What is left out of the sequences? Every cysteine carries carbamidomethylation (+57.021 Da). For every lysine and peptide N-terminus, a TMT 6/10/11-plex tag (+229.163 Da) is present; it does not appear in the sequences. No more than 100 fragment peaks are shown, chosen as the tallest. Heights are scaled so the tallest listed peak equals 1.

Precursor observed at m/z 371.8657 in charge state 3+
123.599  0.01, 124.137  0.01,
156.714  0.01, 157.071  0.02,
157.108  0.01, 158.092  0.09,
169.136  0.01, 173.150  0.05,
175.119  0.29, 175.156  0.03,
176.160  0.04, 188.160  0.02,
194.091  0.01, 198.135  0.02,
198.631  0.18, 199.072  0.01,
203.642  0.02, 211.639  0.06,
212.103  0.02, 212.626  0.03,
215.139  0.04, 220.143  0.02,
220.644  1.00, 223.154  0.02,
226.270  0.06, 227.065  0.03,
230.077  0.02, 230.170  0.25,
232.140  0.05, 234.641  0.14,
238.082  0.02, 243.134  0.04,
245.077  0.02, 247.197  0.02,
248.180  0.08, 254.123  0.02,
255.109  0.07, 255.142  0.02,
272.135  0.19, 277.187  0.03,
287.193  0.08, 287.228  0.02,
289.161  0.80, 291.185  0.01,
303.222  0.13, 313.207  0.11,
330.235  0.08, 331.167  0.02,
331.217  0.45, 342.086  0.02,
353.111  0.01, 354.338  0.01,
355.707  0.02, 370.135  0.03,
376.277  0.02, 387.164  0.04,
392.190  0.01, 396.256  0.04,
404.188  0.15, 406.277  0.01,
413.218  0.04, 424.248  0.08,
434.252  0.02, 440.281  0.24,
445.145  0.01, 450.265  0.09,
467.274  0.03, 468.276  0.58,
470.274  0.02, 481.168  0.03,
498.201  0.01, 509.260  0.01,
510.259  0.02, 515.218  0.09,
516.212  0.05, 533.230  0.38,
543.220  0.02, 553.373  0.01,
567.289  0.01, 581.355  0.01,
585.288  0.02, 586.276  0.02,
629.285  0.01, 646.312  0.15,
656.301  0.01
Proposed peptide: THLEN[Deamidated]NR
Probability: 99%
Other candidates: none
Chemical formula: C43[13C]4H77N14[15N]O16
Precursor mass error: -2.2 ppm
Cleavages seen: 6 of 6
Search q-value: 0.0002
Species: Homo sapiens
Ion assignments: y(1)-H2O = 157.108, y(1)-NH3 = 158.092, y(1) = 175.119, LE-CO internal = 215.139, EN[Deamidated]-H2O internal = 227.065, N[Deamidated]N internal = 230.077, whole tag = 230.170, b(2) 2+ = 234.641, LE internal = 243.134, EN[Deamidated] internal = 245.077, y(2)-NH3 = 272.135, y(2) = 289.161, b(3) 2+ = 291.185, a(1) = 303.222, b(1) = 331.217, b(4) 2+ = 355.707, y(3)-NH3 = 387.164, y(6) 2+ = 392.190, y(3) = 404.188, b(5) 2+ = 413.218, a(2) = 440.281, b(2)-H2O = 450.265, b(2) = 468.276, y(4)-H2O = 515.218, y(4) = 533.230, b(3) = 581.355, y(5)-NH3 = 629.285, y(5) = 646.312

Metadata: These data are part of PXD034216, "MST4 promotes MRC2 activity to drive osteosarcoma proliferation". The sample comes from Homo sapiens. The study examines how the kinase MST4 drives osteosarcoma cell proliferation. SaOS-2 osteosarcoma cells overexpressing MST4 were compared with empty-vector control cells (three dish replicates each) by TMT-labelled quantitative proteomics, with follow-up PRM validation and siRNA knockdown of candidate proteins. Proteins were digested with trypsin. Recorded with HCD fragmentation (instrument: Orbitrap Fusion).